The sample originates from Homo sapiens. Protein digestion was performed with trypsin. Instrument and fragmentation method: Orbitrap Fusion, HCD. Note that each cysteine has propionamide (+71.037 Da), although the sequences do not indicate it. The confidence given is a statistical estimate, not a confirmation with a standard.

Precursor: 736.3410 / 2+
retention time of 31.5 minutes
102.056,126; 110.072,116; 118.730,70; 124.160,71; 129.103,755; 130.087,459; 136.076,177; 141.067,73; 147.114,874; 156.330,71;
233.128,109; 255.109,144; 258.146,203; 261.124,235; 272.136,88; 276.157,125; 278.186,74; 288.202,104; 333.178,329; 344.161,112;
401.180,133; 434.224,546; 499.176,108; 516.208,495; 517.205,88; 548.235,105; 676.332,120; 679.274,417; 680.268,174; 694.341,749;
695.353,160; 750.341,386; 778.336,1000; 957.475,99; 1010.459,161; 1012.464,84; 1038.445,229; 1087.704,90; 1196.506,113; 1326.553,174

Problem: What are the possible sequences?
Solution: DREDYVPYTGEK
Probability: 99%

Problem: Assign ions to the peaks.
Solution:
y1: 147.114
y2: 276.157
y3: 333.178
y4: 434.224
y6: 694.341
b2: 272.136
b3: 401.180
b4: 516.208
b5: 679.274
b6: 778.336
b8: 1038.445
b10: 1196.506
y1-18: 129.103
y1-17: 130.087
y2-18: 258.146
y6-18: 676.332
b2-17: 255.109
b4-17: 499.176
a6: 750.341
a8: 1010.459
internal PY-28: 233.128
internal PY: 261.124
internal PYTGE: 548.235
imm(E): 102.056
imm(Y): 136.076

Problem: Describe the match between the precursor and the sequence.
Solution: Against the calculated m/z of 736.3386, the error is +3.2 ppm.